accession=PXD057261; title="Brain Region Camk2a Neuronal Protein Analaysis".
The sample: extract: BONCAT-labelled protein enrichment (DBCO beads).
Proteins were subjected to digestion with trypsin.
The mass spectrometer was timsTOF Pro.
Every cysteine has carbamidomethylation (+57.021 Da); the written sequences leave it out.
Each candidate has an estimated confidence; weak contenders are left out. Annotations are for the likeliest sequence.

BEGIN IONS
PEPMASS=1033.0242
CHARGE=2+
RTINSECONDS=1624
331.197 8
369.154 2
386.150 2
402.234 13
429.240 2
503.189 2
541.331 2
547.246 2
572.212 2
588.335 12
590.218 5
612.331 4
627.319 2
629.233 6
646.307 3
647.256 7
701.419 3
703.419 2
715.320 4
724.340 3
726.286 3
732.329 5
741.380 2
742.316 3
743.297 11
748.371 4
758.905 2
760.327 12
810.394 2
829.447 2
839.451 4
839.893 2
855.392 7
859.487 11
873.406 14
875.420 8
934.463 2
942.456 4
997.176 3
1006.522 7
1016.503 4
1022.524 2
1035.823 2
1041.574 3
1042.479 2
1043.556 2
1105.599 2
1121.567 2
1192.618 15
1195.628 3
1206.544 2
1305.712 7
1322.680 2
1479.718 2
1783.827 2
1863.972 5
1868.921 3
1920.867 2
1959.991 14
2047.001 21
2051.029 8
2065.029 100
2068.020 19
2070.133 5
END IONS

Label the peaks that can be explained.
m/z 331.197: y_3 +PSK
m/z 402.234: y_4 +A
m/z 588.335: y_6 +SV
m/z 701.419: y_7 +L
m/z 859.487: y_9 +SA
m/z 1006.522: y_10 +M(ox)
m/z 1105.599: y_11 +V
m/z 1192.618: y_12 +S
m/z 1305.712: y_13 +I
m/z 503.189: b_4
m/z 590.218: b_5 +S
m/z 760.327: b_7 +GI
m/z 873.406: b_8 +I
m/z 1206.544: b_11 +SVM(ox)
m/z 572.212: b_5-H2O
m/z 629.233: b_6-H2O
m/z 742.316: b_7-H2O
m/z 743.297: b_7-NH3
m/z 855.392: b_8-H2O
m/z 1042.479: b_10-NH3
m/z 732.329: a_7
m/z 2065.029: precursor

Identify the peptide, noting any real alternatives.
DSWNSGIISVM(ox)SALSVAPSK
Estimated confidence: 0.99

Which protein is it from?
MICOS complex subunit MIC13 (Micos13, Q8R404), residues 83 to 102.